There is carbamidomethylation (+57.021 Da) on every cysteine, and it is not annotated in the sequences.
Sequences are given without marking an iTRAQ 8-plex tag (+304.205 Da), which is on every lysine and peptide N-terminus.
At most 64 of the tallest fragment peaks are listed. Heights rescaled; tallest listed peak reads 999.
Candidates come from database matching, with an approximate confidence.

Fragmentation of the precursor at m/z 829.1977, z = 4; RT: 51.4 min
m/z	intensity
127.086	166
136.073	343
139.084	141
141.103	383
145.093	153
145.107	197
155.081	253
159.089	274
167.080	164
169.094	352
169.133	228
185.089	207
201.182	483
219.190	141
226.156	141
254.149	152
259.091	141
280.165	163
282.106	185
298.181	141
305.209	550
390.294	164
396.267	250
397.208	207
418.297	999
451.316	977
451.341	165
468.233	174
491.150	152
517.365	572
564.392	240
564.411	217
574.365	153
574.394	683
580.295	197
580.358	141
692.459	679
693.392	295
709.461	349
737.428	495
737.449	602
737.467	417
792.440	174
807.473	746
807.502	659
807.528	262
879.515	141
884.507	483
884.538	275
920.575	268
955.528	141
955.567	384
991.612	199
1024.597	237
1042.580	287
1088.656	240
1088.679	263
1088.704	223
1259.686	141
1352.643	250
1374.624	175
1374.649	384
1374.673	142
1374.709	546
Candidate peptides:
* IVGYFASGCDPSIMGIGPVPAINGALK selected as M+1	strong, 90%
Modified residues: only the fixed ones; Formula: C136[13C]14H242N36[15N]2O41S2; Theoretical neutral mass: 3311.7872 Da; Precursor neutral mass: 3312.762 Da (M+1 peak)
Annotated peaks:
| m/z | ion |
|---|---|
| 451.316 | y1 |
| 564.411 | y2 |
| 692.459 | y4 |
| 418.297 | b1 |
| 517.365 | b2 |
| 574.394 | b3 |
| 737.449 | b4 |
| 884.507 | b5 |
| 955.567 | b6 |
| 1042.580 | b7 |
| 1374.673 | b10 |
| 1024.597 | b7-H2O |
| 390.294 | a1 |
| 254.149 | internal GPV |
| 136.073 | Y immonium |

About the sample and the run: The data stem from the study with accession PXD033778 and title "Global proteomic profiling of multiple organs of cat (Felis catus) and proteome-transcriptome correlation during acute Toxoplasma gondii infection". Taxon: Felis catus. Sample conditions: time: 7 days post-infection. Protease used: trypsin. Acquired on TripleTOF 5600.